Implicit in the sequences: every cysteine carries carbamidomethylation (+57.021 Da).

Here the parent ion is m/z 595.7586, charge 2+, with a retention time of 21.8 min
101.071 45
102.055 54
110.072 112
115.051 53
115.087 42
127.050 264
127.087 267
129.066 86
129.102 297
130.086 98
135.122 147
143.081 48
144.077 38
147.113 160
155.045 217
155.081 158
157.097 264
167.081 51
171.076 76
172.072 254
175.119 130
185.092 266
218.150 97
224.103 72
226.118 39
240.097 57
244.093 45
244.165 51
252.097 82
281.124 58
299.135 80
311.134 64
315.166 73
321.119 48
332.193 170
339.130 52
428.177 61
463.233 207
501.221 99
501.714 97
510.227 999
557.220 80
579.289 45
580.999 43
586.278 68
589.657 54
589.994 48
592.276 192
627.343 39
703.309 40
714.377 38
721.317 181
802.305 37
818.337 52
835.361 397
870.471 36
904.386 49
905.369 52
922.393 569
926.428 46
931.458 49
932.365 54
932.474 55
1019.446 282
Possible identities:
1) GNPSNEEMNAK: secure, 99%
PTMs: none; Chemical formula: C46H75N15O20S; Monoisotopic mass: 1189.5034 Da; Explained intensity: 71%; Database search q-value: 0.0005; From protein: Myosin light chain 1/3, skeletal muscle isoform (Myl1, P05977); Termini: one end was not made by the enzyme; Order not shown by the fragments: G1-N2
Assigned peaks:
imm E: 102.055
y1-H2O: 129.102
y1-NH3: 130.086
a2: 144.077
y1: 147.113
b2-NH3: 155.045
internal-PS-CO: 157.097
internal-PS-H2O: 167.081
b2: 172.072
internal-PS: 185.092
y2: 218.150
internal-NE: 244.093
b3-NH3: 252.097
internal-NPS-H2O: 281.124
internal-NPS: 299.135
y3-NH3: 315.166
y3: 332.193
b4-NH3: 339.130
internal-PSNE: 428.177
y4: 463.233
y9-H2O²⁺: 501.221
y9-NH3²⁺: 501.714
y9²⁺: 510.227
internal-PSNEE: 557.220
y5: 592.276
y6-H2O: 703.309
y6: 721.317
y7-NH3: 818.337
y7: 835.361
y8-H2O: 904.386
y8-NH3: 905.369
y8: 922.393
y9: 1019.446

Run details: Source organism: Mus musculus. Sample conditions: treatment: pulsed SILAC heavy lysine diet. Enzyme used for proteolysis: trypsin. Fragmentation mode: HCD.